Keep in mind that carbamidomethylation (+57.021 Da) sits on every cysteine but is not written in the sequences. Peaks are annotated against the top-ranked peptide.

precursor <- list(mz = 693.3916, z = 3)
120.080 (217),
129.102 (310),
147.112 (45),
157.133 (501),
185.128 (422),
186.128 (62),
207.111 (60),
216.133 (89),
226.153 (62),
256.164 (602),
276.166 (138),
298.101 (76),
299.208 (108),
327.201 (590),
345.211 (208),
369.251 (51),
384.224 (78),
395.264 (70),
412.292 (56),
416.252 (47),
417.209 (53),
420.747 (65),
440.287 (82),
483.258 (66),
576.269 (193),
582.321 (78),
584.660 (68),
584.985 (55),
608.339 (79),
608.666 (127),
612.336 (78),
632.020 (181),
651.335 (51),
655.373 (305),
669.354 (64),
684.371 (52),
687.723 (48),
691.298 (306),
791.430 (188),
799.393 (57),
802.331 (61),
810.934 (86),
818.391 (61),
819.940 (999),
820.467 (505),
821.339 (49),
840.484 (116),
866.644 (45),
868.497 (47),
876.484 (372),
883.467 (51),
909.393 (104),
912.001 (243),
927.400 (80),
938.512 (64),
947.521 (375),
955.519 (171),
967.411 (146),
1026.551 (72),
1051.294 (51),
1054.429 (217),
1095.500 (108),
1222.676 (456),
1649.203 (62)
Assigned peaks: 147.112 (y1), 345.211 (y3), 416.252 (y4), 655.373 (y7), 840.484 (y9), 420.747 (y9^2+), 955.519 (y10), 1026.551 (y11), 1222.676 (y13), 791.430 (y17^2+), 819.940 (y18^2+), 876.484 (y19^2+), 912.001 (y20^2+), 608.339 (y20^3+), 947.521 (y21^2+), 632.020 (y21^3+), 185.128 (b2), 256.164 (b3), 327.201 (b4), 440.287 (b5), 129.102 (y1-H2O), 810.934 (y18-H2O^2+), 157.133 (a2), 299.208 (a4), 412.292 (a5), 216.133 (internal SK), 226.153 (internal KP)
Putative IDs:
1) AIAALGGSSKPVAN[Deamidated]GKPAAAPTK	0.99
Mods: deamidation on N14 | Share of listed intensity explained: 65% | Cleavages seen: 13 of 22 | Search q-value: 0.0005 | Species: Caenorhabditis elegans

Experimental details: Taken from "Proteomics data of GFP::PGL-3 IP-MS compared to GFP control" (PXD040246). This sample is of Caenorhabditis elegans origin. The sample: material: embryos; treatment: heat stress (26 °C); extract: GFP-Trap immunoprecipitation. enzyme=trypsin. Mass spectrometer: Orbitrap Exploris 480. Fragmentation method: HCD.